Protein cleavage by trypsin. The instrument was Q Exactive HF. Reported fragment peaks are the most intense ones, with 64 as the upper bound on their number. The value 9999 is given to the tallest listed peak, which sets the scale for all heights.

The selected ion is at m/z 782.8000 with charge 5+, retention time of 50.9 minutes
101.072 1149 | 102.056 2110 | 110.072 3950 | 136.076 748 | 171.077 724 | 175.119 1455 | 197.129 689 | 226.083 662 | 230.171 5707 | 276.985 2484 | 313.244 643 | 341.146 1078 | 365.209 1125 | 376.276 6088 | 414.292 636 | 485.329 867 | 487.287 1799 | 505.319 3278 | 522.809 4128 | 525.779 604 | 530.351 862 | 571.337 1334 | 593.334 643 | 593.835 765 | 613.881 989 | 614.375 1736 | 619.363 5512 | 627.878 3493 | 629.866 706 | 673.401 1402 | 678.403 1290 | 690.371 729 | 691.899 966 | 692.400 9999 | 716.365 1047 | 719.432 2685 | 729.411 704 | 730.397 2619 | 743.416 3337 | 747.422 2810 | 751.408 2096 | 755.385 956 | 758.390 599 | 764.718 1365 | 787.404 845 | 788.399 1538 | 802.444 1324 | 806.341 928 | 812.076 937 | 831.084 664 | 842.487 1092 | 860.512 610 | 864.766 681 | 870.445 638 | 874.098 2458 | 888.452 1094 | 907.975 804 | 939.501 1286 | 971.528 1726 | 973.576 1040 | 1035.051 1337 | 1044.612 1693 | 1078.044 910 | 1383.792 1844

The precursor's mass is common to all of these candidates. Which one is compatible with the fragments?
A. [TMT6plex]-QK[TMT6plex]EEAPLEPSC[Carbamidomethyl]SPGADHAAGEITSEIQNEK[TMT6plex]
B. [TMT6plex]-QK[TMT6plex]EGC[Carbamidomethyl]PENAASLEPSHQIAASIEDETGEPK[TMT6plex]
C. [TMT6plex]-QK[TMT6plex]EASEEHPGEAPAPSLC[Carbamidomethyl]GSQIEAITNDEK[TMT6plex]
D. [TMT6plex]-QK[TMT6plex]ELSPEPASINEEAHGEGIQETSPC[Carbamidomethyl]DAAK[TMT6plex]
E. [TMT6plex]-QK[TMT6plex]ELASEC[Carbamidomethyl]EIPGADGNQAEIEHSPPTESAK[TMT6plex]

A ([TMT6plex]-QK[TMT6plex]EEAPLEPSC[Carbamidomethyl]SPGADHAAGEITSEIQNEK[TMT6plex]). Matched fragment ions of the b and y series: 20 for A, 1 for B, 3 for C, 1 for D and 2 for E.

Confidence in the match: good
Explained peaks: y(1) 376.276, y(2) 505.319, y(3) 619.363, y(4) 747.422, y(5) 860.512, b(4) 973.576, b(4)²⁺ 487.287, b(5) 1044.612, b(5)²⁺ 522.809, b(6)²⁺ 571.337, b(7)²⁺ 627.878, b(8) 1383.792, b(8)²⁺ 692.400, b(12)²⁺ 907.975, b(16)²⁺ 1078.044, b(17)³⁺ 764.718, b(18)³⁺ 788.399, b(19)³⁺ 812.076, b(20)³⁺ 831.084, b(21)³⁺ 874.098, y(4)-H2O 729.411, y(4)-NH3 730.397, y(4)-H2O²⁺ 365.209, internal-PGAD 341.146, Imm-Q 101.072, Imm-E 102.056, Imm-H 110.072, whole tag 230.171